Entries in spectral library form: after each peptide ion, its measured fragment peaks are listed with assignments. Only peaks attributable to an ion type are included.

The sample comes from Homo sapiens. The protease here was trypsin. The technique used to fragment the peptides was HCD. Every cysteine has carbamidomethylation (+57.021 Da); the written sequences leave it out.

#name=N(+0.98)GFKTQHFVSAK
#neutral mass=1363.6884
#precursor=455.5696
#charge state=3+
m/z (Th) | Relative intensity | Annotation
110.0717 | 45 | imm H
120.0811 | 88 | imm F
129.1025 | 100 | y1-H2O
130.0865 | 38 | y1-NH3
145.0611 | 11 | a2
147.1129 | 38 | y1
173.0560 | 8 | b2
218.1501 | 18 | y2
219.1496 | 11 | internal FV-CO
230.1145 | 7 | internal TQ
247.1439 | 7 | internal FV
276.1684 | 9 | internal FK
285.1339 | 9 | internal HF
305.1823 | 43 | y3
316.1651 | 7 | internal FVS-H2O
334.1776 | 7 | internal FVS
344.6938 | 11 | y6²⁺
367.1732 | 7 | internal TQH
404.2511 | 29 | y4
407.6951 | 17 | b7²⁺
417.2290 | 9 | y11³⁺
459.2456 | 8 | y8²⁺
481.2321 | 7 | b8²⁺
523.2975 | 8 | y9²⁺
551.3190 | 39 | y5
677.3260 | 10 | b6
688.3754 | 14 | y6
796.3818 | 7 | b7-H2O
814.3839 | 13 | b7
917.4841 | 8 | y8
Confidence in the match: 99%

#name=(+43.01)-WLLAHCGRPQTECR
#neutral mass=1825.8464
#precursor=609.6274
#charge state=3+
m/z (Th) | Relative intensity | Annotation
101.0720 | 16 | imm Q
102.0559 | 19 | imm E
110.0723 | 37 | imm H
157.1345 | 34 | internal LA-CO
159.0926 | 32 | imm W
175.1203 | 14 | y1
185.1297 | 25 | internal LA
230.0941 | 60 | b1
335.1516 | 16 | y2
343.1786 | 39 | b2
495.5703 | 20 | y12³⁺
582.2575 | 23 | y9²⁺
650.7894 | 59 | y10²⁺
686.3076 | 100 | y11²⁺
742.8506 | 95 | y12²⁺
799.3929 | 33 | y13²⁺
Confidence in the match: 99%